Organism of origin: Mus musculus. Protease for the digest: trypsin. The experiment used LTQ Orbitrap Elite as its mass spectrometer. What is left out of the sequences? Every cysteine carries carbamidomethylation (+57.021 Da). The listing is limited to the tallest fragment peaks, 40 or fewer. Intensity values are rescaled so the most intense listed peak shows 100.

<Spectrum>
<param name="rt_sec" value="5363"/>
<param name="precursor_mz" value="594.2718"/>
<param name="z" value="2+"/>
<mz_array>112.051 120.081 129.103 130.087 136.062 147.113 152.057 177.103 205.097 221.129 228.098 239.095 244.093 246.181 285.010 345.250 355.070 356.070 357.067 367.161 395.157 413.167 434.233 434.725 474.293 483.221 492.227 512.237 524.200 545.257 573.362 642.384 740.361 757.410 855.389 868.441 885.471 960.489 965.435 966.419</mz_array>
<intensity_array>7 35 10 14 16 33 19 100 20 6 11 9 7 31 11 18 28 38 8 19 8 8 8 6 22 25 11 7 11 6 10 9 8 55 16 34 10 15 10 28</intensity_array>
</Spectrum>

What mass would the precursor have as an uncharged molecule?
With 1.00728 as the proton mass, (m/z − 1.00728) × 2 = 1186.529 Da.

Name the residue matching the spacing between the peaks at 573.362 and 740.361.
Difference 166.999, in line with serine (S) with phosphorylation (residue mass 166.998).

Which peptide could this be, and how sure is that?
GFQDS[Phospho]VEVVK
Confidence in the match: near certain

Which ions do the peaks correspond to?
177.103 a2
757.410 y7-H3PO4
120.081 immonium F
147.113 y1
246.181 y2
966.419 y8-NH3
483.221 y8-H2O²⁺
474.293 y4
205.097 b2
345.250 y3
855.389 y7
130.087 y1-NH3
492.227 y8²⁺
129.103 y1-H2O
965.435 y8-H2O
885.471 y8-H3PO4
573.362 y5
642.384 y6-H3PO4
740.361 y6
244.093 internal QD

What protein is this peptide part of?
Keratinocyte-associated transmembrane protein 2 (Kct2, Q8K201), residues 173 to 182 (shared; other genes: 1).

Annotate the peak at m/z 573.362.
The ion y5 accounts for m/z 573.362: the last 5 residues (VEVVK), charge 1+.

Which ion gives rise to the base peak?
m/z 177.103: a2, the first 2 residues (GF), charge 1+, minus CO.

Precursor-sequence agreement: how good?
Error in ppm: +1.6 (calculated m/z 594.2708).